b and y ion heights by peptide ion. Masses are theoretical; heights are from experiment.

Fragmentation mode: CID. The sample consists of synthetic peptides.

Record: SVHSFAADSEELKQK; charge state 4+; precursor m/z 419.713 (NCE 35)
m=147.113;h=0.02 y1,
m=187.108;h=0.03 b2,
m=258.679;h=0.04 y4^2+,
m=279.637;h=0.05 b5^2+,
m=315.156;h=0.12 b6^2+,
m=323.200;h=0.02 y5^2+,
m=324.167;h=0.01 b3,
m=326.170;h=0.05 y8^3+,
m=349.849;h=0.22 y9^3+,
m=350.674;h=0.11 b7^2+,
m=373.528;h=0.12 y10^3+,
m=387.721;h=0.02 y6^2+,
m=403.266;h=0.06 y3,
m=408.188;h=0.16 b8^2+,
m=411.199;h=0.07 b4,
m=431.237;h=0.22 y7^2+,
m=451.704;h=0.02 b9^2+,
m=488.751;h=0.91 y8^2+,
m=497.248;h=0.19 y13^3+,
m=516.350;h=0.04 y4,
m=524.269;h=1.00 y9^2+,
m=530.270;h=0.05 y14^3+,
m=558.267;h=0.04 b5,
m=559.788;h=0.26 y10^2+,
m=580.746;h=0.17 b11^2+,
m=629.304;h=0.13 b6,
m=637.288;h=0.01 b12^2+,
m=645.393;h=0.01 y5,
m=700.341;h=0.01 b7,
m=701.336;h=0.01 b13^2+

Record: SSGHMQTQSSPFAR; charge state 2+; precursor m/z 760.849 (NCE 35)
m=365.153;h=0.06 b7^2+,
m=369.152;h=0.26 b4,
m=393.224;h=0.02 y3,
m=396.704;h=0.06 y7^2+,
m=429.182;h=0.04 b8^2+,
m=472.698;h=0.09 b9^2+,
m=490.277;h=0.75 y4,
m=500.192;h=0.66 b5,
m=516.214;h=0.08 b10^2+,
m=564.741;h=0.04 b11^2+,
m=576.777;h=0.06 y10^2+,
m=577.309;h=0.40 y5,
m=628.251;h=0.49 b6,
m=638.275;h=0.25 b12^2+,
m=645.306;h=0.64 y11^2+,
m=664.341;h=0.57 y6,
m=673.817;h=0.53 y12^2+,
m=717.333;h=0.30 y13^2+,
m=729.298;h=0.60 b7,
m=792.400;h=0.43 y7,
m=857.357;h=0.32 b8,
m=893.448;h=0.89 y8,
m=944.389;h=0.19 b9,
m=1021.506;h=1.00 y9,
m=1031.421;h=0.19 b10,
m=1128.474;h=0.04 b11,
m=1152.547;h=0.81 y10,
m=1275.542;h=0.09 b12,
m=1346.579;h=0.13 b13

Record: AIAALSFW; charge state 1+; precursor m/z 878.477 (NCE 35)
m=256.166;h=0.01 b3,
m=327.203;h=0.09 b4,
m=352.166;h=0.04 y2,
m=439.198;h=0.02 y3,
m=440.287;h=0.16 b5,
m=527.319;h=0.21 b6,
m=552.282;h=0.09 y4,
m=623.319;h=0.12 y5,
m=674.387;h=1.00 b7,
m=694.356;h=0.15 y6

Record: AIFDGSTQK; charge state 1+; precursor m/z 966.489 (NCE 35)
m=275.171;h=0.01 y2,
m=376.219;h=0.18 y3,
m=447.224;h=0.03 b4,
m=463.251;h=0.08 y4,
m=504.245;h=0.07 b5,
m=520.273;h=1.00 y5,
m=591.277;h=0.07 b6,
m=635.299;h=0.27 y6,
m=692.325;h=0.04 b7,
m=782.368;h=0.55 y7,
m=820.384;h=0.09 b8,
m=895.452;h=0.04 y8

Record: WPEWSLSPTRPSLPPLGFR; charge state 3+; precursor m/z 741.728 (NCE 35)
m=284.139;h=0.03 b2,
m=413.182;h=0.13 b3,
m=492.293;h=0.02 y4,
m=570.338;h=0.02 y10^2+,
m=589.346;h=0.05 y5,
m=599.261;h=0.04 b4,
m=620.862;h=0.07 y11^2+,
m=669.336;h=0.84 b11^2+,
m=686.398;h=0.16 y6,
m=712.852;h=1.00 b12^2+,
m=769.446;h=0.58 y14^2+,
m=799.482;h=0.04 y7,
m=812.962;h=0.93 y15^2+,
m=886.515;h=0.03 y8,
m=906.002;h=0.89 y16^2+,
m=970.523;h=0.64 y17^2+,
m=983.567;h=0.14 y9,
m=1019.049;h=0.67 y18^2+,
m=1025.033;h=0.01 b18^2+